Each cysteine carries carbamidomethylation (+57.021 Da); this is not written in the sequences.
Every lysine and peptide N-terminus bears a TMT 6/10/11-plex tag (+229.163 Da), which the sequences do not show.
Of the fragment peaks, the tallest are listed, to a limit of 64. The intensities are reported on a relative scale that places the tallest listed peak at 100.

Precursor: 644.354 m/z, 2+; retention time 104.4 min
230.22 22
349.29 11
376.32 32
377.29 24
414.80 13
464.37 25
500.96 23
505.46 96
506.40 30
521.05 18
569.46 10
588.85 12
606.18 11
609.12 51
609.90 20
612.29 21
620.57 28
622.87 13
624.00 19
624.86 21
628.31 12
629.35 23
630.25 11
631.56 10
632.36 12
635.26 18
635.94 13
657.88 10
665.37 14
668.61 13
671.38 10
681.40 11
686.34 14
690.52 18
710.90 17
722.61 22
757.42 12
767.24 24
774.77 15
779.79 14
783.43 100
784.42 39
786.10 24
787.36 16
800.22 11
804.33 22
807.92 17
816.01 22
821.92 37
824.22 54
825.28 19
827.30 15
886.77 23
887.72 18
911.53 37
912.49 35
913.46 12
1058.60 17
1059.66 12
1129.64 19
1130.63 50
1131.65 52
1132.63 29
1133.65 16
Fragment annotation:
ion	m/z
y1	376.32
y2	505.46
y6	911.53
b1	377.29
b2	464.37
b5	783.43
a1	349.29
parent-18^2	635.26
y2 13C	506.40
b5 13C	784.42
Sequence: FSGFDEK
Chance of being right: 99%
Other possibilities: none
Mods: only the fixed ones; Theoretical neutral mass: 1286.6912 Da; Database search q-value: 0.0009; Protein's organism: Homo sapiens; Observed mass: 1286.693 Da; Order taken from the database: G3-D5

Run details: The sample comes from Homo sapiens. Protease: trypsin. The peptide ions were fragmented by CID; the mass spectrometer was Orbitrap Fusion. The fragment scans are low resolution (about ±0.5 m/z).